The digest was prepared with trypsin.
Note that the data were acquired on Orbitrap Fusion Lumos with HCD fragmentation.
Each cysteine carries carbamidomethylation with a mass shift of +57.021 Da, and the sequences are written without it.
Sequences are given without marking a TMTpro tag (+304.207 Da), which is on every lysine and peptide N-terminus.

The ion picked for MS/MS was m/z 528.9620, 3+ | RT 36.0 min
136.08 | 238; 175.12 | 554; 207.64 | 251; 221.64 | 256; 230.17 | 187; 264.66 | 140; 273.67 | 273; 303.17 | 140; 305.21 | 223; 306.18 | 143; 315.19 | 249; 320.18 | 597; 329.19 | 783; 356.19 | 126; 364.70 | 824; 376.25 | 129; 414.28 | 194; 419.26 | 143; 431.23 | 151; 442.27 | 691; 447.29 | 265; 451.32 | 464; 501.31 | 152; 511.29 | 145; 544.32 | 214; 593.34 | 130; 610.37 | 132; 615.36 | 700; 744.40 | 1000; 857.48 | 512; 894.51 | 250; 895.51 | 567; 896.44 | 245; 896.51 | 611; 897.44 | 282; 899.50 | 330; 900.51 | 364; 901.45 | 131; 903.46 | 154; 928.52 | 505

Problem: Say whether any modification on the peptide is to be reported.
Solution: No, none to report.

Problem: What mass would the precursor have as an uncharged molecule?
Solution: Using (m/z − 1.00728) × 3, the mass is 1583.864 Da.

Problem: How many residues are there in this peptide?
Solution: 11 amino acid residues.

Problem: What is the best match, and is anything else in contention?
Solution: HSQALEALQQR
Confidence in the match: high, 99%

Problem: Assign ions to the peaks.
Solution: 744.40: y6, 364.70: b4++, 329.19: b3++, 615.36: y5, 442.27: b1, 320.18: b3-H2O++, 175.12: y1, 857.48: y7, 928.52: y8, 221.64: b1++, 305.21: intact tag, 544.32: y4, 414.28: a1, 501.31: a2, 431.23: y3, 511.29: b2-H2O, 356.19: b4-NH3++